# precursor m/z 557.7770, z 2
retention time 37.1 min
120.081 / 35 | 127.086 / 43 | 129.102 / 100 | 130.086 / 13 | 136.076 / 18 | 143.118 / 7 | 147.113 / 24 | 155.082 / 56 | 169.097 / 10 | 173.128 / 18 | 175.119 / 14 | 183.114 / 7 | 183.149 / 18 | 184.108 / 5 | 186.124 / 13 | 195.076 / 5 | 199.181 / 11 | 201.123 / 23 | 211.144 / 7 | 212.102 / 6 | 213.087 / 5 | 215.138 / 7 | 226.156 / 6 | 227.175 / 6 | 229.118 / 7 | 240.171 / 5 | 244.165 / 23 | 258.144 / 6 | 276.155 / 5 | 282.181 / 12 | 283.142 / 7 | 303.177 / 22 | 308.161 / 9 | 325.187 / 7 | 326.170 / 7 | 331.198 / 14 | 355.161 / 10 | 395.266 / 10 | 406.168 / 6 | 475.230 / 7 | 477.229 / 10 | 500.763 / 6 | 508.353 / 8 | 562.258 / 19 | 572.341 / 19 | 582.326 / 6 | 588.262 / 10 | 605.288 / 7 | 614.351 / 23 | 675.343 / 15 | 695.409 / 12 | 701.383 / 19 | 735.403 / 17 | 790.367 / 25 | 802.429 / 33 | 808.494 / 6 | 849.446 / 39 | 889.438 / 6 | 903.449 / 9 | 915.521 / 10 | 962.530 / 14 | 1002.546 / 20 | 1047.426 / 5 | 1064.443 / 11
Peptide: NPLDLSGDAGR
How sure: firm
Could also be: none found
Elemental formula: C45H75N15O18
Monoisotopic mass: 1113.5415 Da
Explained intensity: 16%
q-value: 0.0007
Neutral mass: 1113.539 Da
Peak identities:
790.367 → y8
303.177 → y3
562.258 → y6
675.343 → y7
175.119 → y1
308.161 → b3-NH3
903.449 → y9
325.187 → b3
475.230 → y5
500.763 → y10++
212.102 → b2
184.108 → a2
195.076 → b2-NH3

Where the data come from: The sample: organism: Metallosphaera javensis and Candidatus Micrarchaeota ARM-1; material: whole cells; treatment: co-culture with symbiont ARM-1. The enzyme used for digestion was trypsin. Instrument: Orbitrap Exploris 480, HCD.